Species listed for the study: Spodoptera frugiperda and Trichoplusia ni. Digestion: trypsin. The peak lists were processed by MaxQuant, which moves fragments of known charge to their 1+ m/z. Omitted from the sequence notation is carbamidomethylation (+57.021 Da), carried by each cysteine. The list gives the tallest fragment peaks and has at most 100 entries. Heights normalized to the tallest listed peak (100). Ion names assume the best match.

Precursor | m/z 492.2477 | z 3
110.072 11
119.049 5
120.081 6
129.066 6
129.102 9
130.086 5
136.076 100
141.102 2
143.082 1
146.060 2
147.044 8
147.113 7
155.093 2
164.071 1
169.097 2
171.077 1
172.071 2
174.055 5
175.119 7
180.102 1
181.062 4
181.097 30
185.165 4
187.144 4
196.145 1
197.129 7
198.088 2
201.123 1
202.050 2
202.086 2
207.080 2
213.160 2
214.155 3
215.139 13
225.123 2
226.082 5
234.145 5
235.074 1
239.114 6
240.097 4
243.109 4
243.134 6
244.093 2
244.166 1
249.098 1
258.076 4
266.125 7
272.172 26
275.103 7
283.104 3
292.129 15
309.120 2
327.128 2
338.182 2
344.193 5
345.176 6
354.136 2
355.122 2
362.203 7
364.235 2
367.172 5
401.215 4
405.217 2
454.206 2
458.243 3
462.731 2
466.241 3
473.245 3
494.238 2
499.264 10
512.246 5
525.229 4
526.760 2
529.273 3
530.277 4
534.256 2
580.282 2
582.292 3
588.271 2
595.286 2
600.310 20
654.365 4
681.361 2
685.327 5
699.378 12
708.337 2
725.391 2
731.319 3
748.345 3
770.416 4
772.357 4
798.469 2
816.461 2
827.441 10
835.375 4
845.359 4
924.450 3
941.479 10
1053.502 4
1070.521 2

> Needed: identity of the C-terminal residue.
The residue is lysine (K).

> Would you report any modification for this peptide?
No reportable modification.

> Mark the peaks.
- 147.113: y1
- 234.145: y2
- 362.203: y3
- 499.264: y4
- 600.310: y5
- 699.378: y6
- 770.416: y7
- 827.441: y8
- 941.479: y9
- 1070.521: y10
- 292.129: b2
- 405.217: b3
- 534.256: b4
- 129.102: y1-H2O
- 130.086: y1-NH3
- 344.193: y3-H2O
- 345.176: y3-NH3
- 924.450: y9-NH3
- 462.731: y9-NH3^2+
- 1053.502: y10-NH3
- 526.760: y10-H2O^2+
- 275.103: b2-NH3
- 129.066: int GA
- 172.071: int NG
- 201.123: int VT
- 215.139: int LE-CO
- 225.123: int LE-H2O
- 226.082: int EN-H2O
- 239.114: int TH
- 243.109: int NGA
- 243.134: int LE
- 244.093: int EN
- 266.125: int HQ
- 338.182: int VTH
- 367.172: int THQ
- 454.206: int THQS
- 466.241: int VTHQ
- 110.072: imm(H)
- 136.076: imm(Y)

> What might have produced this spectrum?
YQLENGAVTHQSK (prob. 99%)

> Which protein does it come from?
tRNA-uridine aminocarboxypropyltransferase (LOC118274405, A0A9R0ENK0, Spodoptera frugiperda), residues 207 to 219; it is shared, with other genes numbering 2.

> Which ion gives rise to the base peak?
The annotation at m/z 136.076 is imm(Y), which stands for the immonium ion of tyrosine.

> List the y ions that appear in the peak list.
y1, y2, y3, y4, y5, y6, y7, y8, y9 and y10.

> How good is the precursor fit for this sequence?
The error is 0.0 ppm, given a calculated m/z of 492.2477.